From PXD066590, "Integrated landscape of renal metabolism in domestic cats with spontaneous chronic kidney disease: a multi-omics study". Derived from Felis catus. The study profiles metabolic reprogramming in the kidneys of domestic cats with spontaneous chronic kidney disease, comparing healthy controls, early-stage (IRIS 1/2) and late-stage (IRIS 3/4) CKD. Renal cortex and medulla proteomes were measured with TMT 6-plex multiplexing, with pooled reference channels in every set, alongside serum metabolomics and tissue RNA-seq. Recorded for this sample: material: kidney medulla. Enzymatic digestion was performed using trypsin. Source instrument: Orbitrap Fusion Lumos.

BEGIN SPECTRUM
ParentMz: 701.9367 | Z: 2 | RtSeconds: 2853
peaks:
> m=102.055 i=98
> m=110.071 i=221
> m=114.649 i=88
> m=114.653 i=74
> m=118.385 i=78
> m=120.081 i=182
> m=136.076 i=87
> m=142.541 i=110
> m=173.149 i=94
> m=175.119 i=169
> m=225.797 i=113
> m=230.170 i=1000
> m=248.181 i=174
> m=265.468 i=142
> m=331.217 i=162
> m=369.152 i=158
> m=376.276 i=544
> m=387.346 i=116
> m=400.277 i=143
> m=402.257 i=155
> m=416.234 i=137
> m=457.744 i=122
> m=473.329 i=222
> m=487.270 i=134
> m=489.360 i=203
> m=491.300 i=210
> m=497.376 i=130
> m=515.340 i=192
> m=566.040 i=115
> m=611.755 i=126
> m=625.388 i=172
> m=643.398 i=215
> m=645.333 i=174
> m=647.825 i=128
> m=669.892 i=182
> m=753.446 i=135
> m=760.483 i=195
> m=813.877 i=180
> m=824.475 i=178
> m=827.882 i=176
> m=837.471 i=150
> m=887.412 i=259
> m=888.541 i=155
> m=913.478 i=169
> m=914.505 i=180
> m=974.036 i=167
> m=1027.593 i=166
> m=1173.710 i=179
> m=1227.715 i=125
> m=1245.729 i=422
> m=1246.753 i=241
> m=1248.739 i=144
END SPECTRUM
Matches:
1. (tmt)-TAIQAAEIK(tmt)	99%
Chemical formula: C57[13C]8H113N13[15N]2O18; Theoretical neutral mass: 1401.8597 Da; Mass error: -0.6 ppm; Explained intensity: 36%; Taxon: Felis catus; Order not shown by the fragments: A5-E7
Marked peaks:
376.276,y1
489.360,y2
760.483,y5
888.541,y6
331.217,b1
402.257,b2
515.340,b3
643.398,b4
914.505,b7
1027.593,b8
625.388,b4-H2O
102.055,immonium E
230.170,whole tag